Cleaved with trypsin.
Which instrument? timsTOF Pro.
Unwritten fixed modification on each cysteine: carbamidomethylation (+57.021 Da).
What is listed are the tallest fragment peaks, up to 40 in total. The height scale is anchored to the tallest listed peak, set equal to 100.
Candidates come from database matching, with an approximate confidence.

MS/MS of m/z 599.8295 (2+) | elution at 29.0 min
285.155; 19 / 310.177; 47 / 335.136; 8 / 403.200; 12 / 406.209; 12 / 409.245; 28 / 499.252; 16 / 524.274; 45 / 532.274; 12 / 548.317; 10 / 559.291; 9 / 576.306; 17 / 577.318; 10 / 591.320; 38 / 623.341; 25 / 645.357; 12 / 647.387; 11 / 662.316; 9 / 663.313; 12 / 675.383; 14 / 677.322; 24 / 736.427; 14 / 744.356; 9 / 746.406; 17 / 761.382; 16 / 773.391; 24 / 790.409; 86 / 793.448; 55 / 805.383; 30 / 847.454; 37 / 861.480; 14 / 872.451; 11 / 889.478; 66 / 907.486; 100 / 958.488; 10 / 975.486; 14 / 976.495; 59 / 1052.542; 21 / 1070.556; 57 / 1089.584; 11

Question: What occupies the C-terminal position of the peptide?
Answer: Lysine, K.

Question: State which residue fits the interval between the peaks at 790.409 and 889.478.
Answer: The gap equals 99.069 and corresponds to valine (V), which has a residue mass of 99.068.

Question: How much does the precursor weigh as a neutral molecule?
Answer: 1197.644 Da. Working: subtract the proton mass 1.00728 from the m/z, then multiply by 2.

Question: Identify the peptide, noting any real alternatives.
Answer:
1. KYNGLVDVYK 0.99

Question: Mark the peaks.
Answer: int. NGL at 285.16, y2 at 310.18, int. YNG at 335.14, b3 at 406.21, y3 at 409.25, y4 at 524.27, b5-NH3 at 559.29, precursor-NH3²⁺ at 591.32, y5 at 623.34, a6 at 647.39, b6 at 675.38, y6 at 736.43, b7-NH3 at 773.39, b7 at 790.41, y7 at 793.45, a8 at 861.48, b8-NH3 at 872.45, b8 at 889.48, y8 at 907.49, b9 at 1052.54, y9 at 1070.56

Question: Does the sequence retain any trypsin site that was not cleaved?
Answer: Missed cleavage count: 1; located after K1.